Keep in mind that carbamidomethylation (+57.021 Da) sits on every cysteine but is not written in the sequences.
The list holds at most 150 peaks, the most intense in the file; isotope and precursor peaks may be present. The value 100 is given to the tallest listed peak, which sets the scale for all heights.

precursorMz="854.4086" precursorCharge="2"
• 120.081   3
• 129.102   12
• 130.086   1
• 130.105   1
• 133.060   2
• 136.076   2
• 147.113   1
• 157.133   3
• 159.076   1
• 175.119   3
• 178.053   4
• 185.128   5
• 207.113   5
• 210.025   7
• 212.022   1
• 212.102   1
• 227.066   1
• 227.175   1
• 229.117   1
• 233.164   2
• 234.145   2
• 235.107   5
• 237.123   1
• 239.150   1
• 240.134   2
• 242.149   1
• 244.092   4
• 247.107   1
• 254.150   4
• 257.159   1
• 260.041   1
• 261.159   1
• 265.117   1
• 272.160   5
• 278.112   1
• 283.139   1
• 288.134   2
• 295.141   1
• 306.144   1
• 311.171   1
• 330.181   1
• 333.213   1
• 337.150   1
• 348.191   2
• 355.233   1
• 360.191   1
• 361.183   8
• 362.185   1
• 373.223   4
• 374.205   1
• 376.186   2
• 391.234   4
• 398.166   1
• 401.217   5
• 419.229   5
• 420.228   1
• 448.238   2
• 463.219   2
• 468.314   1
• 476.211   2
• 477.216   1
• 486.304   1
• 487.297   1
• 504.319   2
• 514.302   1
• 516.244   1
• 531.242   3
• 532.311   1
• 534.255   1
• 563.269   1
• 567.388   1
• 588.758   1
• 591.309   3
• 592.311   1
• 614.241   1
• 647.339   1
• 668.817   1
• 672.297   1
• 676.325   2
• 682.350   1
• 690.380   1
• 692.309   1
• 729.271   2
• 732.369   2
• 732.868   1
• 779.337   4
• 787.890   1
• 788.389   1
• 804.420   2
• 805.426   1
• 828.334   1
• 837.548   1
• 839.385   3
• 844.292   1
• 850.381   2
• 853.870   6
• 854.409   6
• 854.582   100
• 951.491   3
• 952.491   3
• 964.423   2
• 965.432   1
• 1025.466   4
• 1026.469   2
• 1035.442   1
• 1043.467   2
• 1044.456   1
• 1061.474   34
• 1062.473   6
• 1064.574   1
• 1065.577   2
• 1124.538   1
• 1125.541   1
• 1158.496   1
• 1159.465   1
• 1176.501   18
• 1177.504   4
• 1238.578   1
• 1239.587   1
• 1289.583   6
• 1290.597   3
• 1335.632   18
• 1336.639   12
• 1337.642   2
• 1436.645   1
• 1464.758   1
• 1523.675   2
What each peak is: immonium F at 120.081; y1-H2O at 129.102; y1-NH3 at 130.086; y1-H2O isotope at 130.105; y1 at 147.113; a2 at 157.133; AS internal at 159.076; b2 at 185.128; SF-CO internal at 207.113; PN internal at 212.102; ID internal at 229.117; FI-CO internal at 233.164; y2 at 234.145; SF internal at 235.107; b3-H2O at 254.150; FI internal at 261.159; b3 at 272.160; PNA internal at 283.139; ASF-H2O internal at 288.134; ASF internal at 306.144; SFI-H2O internal at 330.181; y3 at 333.213; SFI internal at 348.191; FID internal at 376.186; a4 at 391.234; DPNA internal at 398.166; b4-H2O at 401.217; b4 at 419.229; b4 isotope at 420.228; y4 at 448.238; SFID internal at 463.219; a5 at 504.319; b5-H2O at 514.302; y10 2+ at 531.242; b5 at 532.311; y5 at 563.269; y11 2+ at 588.758; PNASED internal at 614.241; b6 at 647.339; y6 at 692.309; y7 at 779.337; y8 at 850.381; precursor 2+ at 854.409; y9 at 964.423; y9 isotope at 965.432; y10-H2O at 1043.467; y10-NH3 at 1044.456; y10 at 1061.474; y10 isotope at 1062.473; y11-H2O at 1158.496; y11-NH3 at 1159.465; y11 at 1176.501; y11 isotope at 1177.504; y12 at 1289.583; y12 isotope at 1290.597; y13 at 1436.645; y14 at 1523.675
Possible sequences:
* LASFIDPNASEDDVSK: firm
Modified residues: none | Formula: C73H114N18O29 | Mass error: +1.6 ppm | Share of listed intensity explained: 45% | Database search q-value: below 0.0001 | Protein match: Eukaryotic translation initiation factor 3 subunit L (eIF3l, Q9VTU4) | Measured neutral mass: 1706.803 Da

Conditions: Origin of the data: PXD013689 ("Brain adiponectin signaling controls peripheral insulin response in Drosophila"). The biological material was derived from Drosophila melanogaster. Recorded for this sample: material: whole larvae lysate; extract: anti-Myc immunoprecipitation. The sample was digested using trypsin. Acquired on Q Exactive.